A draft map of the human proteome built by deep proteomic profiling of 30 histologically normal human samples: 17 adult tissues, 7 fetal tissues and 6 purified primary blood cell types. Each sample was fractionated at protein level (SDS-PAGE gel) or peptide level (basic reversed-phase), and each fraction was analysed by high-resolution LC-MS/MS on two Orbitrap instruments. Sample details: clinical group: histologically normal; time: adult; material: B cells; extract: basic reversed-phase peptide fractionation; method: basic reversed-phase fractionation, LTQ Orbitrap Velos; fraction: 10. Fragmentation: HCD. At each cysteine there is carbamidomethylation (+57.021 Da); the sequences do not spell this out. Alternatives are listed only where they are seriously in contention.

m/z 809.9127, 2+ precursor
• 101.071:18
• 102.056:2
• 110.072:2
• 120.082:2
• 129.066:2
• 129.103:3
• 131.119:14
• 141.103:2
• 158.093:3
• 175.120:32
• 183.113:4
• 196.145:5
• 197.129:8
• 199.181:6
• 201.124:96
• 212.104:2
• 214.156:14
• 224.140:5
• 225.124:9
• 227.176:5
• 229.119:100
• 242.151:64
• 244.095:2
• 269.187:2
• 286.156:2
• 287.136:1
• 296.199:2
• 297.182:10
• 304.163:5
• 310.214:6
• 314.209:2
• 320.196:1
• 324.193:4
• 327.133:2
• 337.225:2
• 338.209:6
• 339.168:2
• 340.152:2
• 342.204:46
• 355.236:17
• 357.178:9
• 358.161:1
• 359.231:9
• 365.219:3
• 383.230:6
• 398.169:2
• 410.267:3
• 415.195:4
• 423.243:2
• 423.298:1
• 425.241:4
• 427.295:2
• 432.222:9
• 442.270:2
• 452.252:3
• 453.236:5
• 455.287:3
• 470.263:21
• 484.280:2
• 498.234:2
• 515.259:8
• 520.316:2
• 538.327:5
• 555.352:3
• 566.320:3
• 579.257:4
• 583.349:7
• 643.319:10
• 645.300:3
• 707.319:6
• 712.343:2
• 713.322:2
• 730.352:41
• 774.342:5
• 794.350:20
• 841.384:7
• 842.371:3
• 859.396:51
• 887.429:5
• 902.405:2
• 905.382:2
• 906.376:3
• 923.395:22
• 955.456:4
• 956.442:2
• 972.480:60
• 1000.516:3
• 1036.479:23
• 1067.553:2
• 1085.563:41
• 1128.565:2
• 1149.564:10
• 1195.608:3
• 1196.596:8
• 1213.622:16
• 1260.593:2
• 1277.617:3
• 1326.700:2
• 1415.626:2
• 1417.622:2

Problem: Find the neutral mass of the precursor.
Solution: Applying (m/z − 1.00728) × 2 yields 1617.811 Da.

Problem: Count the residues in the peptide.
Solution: Length: 13 residues.

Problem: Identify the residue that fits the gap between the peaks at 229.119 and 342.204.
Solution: The residue matching the gap of 113.085 is leucine or isoleucine (L/I), residue mass 113.084.

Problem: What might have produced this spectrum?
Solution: DLLQLLESQM(+15.99)QER [99%]

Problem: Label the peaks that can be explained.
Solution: 101.071 Imm-Q, 102.056 Imm-E, 158.093 y1-NH3, 175.120 y1, 199.181 internal LL-CO, 201.124 a2, 214.156 internal LQ-CO, 227.176 internal LL, 229.119 b2, 242.151 internal LQ, 286.156 y2-H2O, 287.136 y2-NH3, 304.163 y2, 314.209 a3, 324.193 b3-H2O, 342.204 b3, 355.236 internal LLQ, 415.195 y3-NH3, 432.222 y3, 442.270 a4, 452.252 b4-H2O, 453.236 b4-NH3, 470.263 b4, 484.280 internal QLLE, 515.259 y4-CH4SO, 555.352 a5, 566.320 b5-NH3, 579.257 y4, 583.349 b5, 643.319 y5-CH4SO, 707.319 y5, 730.352 y6-CH4SO, 794.350 y6, 859.396 y7-CH4SO, 905.382 y7-H2O, 923.395 y7, 972.480 y8-CH4SO, 1036.479 y8, 1085.563 y9-CH4SO, 1149.564 y9, 1213.622 y10-CH4SO, 1260.593 y10-NH3, 1277.617 y10, 1326.700 y11-CH4SO

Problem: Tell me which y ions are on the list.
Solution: y1, y2, y3, y4, y5, y6, y7, y8, y9 and y10.

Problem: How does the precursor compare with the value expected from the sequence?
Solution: We calculate m/z 809.9089, so the error is +4.7 ppm.